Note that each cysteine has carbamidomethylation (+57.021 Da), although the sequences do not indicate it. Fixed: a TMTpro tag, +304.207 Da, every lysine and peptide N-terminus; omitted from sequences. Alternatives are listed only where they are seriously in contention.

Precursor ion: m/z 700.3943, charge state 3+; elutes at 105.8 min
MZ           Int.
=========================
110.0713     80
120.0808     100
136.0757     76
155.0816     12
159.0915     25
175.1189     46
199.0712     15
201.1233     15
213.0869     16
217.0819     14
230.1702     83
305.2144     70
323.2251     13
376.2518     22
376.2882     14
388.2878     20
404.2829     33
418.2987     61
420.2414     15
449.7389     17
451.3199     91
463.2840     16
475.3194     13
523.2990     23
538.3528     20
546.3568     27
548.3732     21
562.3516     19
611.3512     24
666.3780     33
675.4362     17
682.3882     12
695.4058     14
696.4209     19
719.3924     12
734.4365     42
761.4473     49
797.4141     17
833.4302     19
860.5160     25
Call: LQSQVISELDACK, high
Modifications: only the fixed ones | Calculated mass: 2098.1589 Da | Error: +1.0 ppm | Share of listed intensity explained: 30% | Neutral mass: 2098.161 Da
Marked peaks: 451.3199 [y1] | 305.2144 [cleaved tag] | 418.2987 [b1] | 761.4473 [b4] | 546.3568 [b2] | 860.5160 [b5] | 611.3512 [y2] | 797.4141 [y4] | 682.3882 [y3]

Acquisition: The biological source of the sample is Homo sapiens. Proteins were digested with trypsin. Fragmentation by HCD; spectra measured on Orbitrap Exploris 480.